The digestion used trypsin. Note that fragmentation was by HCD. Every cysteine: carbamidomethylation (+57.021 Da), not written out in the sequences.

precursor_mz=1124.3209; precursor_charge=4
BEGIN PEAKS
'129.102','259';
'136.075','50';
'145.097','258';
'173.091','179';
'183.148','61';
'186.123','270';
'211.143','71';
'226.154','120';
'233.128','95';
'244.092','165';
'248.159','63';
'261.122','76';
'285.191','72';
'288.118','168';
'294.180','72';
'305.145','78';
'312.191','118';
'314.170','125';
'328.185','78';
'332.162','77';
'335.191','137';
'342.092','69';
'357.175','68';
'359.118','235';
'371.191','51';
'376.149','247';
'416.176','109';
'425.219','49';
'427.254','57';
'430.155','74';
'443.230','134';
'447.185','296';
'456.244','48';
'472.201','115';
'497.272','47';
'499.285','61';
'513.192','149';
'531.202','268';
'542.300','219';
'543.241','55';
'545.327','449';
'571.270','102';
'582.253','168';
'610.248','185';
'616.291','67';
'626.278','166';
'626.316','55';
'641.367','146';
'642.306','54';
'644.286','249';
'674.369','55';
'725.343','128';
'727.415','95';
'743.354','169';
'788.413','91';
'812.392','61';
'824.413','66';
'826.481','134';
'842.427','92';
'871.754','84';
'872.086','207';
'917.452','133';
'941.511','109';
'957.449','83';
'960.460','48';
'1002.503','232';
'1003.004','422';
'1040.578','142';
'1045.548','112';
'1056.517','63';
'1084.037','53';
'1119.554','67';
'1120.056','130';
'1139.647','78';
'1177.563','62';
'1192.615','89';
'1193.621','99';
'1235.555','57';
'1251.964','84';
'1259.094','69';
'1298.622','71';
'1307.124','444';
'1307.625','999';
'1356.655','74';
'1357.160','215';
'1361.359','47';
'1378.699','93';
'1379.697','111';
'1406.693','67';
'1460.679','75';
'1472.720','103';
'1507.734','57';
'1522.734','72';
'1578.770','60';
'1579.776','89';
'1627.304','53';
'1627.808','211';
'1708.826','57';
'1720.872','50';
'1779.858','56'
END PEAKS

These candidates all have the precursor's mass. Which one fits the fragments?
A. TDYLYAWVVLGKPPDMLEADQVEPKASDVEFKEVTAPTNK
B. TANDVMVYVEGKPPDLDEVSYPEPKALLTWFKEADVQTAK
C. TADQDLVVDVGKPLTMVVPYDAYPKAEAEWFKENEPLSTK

C, TADQDLVVDVGKPLTMVVPYDAYPKAEAEWFKENEPLSTK. Tally of matched b and y ions: 0 for A, 2 for B and 27 for C.

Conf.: confident, 99%
Annotated peaks:
1307.63 → y22++ isotope
545.33 → y5+
1307.12 → y22++
1003.00 → y17++ isotope
447.19 → int PYDA
531.20 → b5+
129.10 → y1-H2O+
145.10 → a2+
644.29 → b6+
376.15 → int PYD
359.12 → int DQD
1002.50 → y17++
542.30 → int PLTMV
1357.16 → y23++ isotope
872.09 → y22+++ isotope
610.25 → int PYDAY
173.09 → b2+
743.35 → b7+
288.12 → b3+
626.28 → b6-H2O+
513.19 → b5-H2O+
641.37 → int PLTMVV
335.19 → y3+
443.23 → int PLTM
917.45 → y8+
1120.06 → p-NH3++++
725.34 → b7-H2O+
314.17 → int VVD
312.19 → int PLT
472.20 → int DQDL
1045.55 → y9+
1379.70 → y11+ isotope
416.18 → b4+
1193.62 → y10+ isotope
1378.70 → y11+
842.43 → b8+
788.41 → y7+
1192.62 → y10+
1579.78 → y13+ isotope
871.75 → y22+++
957.45 → b9+
328.19 → int DLV
332.16 → int TMV
1356.66 → y23++
430.16 → int ADQD
285.19 → int VGK
294.18 → int PLT-H2O
1298.62 → y22-NH3++
357.18 → int QDL
616.29 → a6+
1119.55 → y19++
824.41 → b8-H2O+
248.16 → y2+
1056.52 → b10+
1578.77 → y13+
427.25 → int DLVV
1507.73 → y12+
626.32 → int PKAEAE
674.37 → y6+
1084.04 → y18++
1627.30 → y28++
371.19 → int VDVG
136.08 → immonium Y
456.24 → int QDLV
497.27 → int PKAEA